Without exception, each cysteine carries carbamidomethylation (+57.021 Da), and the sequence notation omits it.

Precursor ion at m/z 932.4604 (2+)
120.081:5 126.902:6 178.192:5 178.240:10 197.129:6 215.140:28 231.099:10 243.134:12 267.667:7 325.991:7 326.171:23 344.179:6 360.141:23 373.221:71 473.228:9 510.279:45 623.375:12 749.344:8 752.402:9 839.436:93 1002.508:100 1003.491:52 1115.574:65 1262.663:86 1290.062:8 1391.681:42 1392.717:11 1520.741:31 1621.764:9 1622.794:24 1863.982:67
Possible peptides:
1) ELTEEFLYSEIHPTR: 99%
Modifications: none
Chemical formula: C84H126N20O28
Calculated monoisotopic mass: 1862.9050 Da
Precursor error: +0.6 ppm
Bond coverage: 11 of 14
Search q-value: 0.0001
Protein: Twinfilin (LOC113495027, A0A7E5VM58)
Location: 301-315
Residues the ladder does not order: E1-L2, P13-R15
Fragment ions:
373.221	y3
510.279	y4
623.375	y5
752.402	y6
839.436	y7
1002.508	y8
1115.574	y9
1262.663	y10
1391.681	y11
1520.741	y12
1621.764	y13
243.134	b2
344.179	b3
473.228	b4
749.344	b6
326.171	b3-H2O
215.140	a2
231.099	internal-TE
360.141	internal-TEE
120.081	immonium F

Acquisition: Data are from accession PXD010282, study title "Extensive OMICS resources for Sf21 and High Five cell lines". Species listed for the study: Spodoptera frugiperda and Trichoplusia ni. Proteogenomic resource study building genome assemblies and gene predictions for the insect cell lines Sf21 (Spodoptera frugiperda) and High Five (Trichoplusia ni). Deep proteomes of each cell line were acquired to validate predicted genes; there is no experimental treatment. Conditions of this sample: strain: High Five; material: cells; extract: tryptic peptides, high pH reversed-phase prefractionated; method: MaxQuant Andromeda peak list, HCD FTMS. Cleavage enzyme: trypsin. Fragment m/z values are singly charged equivalents where a charge could be assigned, and as recorded otherwise.